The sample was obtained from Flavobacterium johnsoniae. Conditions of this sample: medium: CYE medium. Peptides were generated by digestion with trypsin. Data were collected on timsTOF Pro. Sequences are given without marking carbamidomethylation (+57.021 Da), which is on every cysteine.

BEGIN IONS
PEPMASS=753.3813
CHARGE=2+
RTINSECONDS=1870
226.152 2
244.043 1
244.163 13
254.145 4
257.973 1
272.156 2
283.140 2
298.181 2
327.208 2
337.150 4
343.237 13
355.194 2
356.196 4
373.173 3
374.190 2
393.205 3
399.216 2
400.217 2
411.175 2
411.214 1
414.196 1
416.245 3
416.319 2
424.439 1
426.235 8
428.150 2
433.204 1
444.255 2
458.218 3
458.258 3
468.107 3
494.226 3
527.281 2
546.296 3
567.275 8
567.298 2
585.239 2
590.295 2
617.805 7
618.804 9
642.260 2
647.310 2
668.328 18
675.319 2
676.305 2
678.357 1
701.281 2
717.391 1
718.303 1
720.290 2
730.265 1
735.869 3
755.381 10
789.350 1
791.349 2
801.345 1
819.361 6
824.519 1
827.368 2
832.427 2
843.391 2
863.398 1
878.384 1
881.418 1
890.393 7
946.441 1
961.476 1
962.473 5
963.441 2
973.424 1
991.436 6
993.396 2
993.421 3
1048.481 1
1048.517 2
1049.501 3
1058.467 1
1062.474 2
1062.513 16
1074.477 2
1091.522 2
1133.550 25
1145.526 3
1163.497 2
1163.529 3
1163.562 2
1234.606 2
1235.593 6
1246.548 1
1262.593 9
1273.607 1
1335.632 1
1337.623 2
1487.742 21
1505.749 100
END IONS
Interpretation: GITTATEDKMDVPK [secure, 99%]
Formula: C63H108N16O24S; Monoisotopic mass: 1504.7443 Da; Error: +2.5 ppm; Explained intensity: 55%; Source protein: Acetyl-coenzyme A carboxylase carboxyl transferase subunit beta (accD, A5FJY2); Position in protein: 10-23; Protein's organism: Flavobacterium johnsoniae; Residues the ladder does not order: G1-I2, K9-M10, P13-K14
Interpreted peaks:
244.16: y2
272.16: b3
343.24: y3
355.19: b4-H2O
373.17: int(EDK)
426.24: b5-H2O
458.26: y4
527.28: b6-H2O
567.28: y10^2+
617.81: y11^2+
668.33: y12^2+
717.39: y6
789.35: b8
832.43: y7
961.48: y8
1048.48: b10
1062.51: y9
1133.55: y10
1145.53: b11-H2O
1163.53: b11
1234.61: y11
1262.59: b12
1335.63: y12
1505.75: prec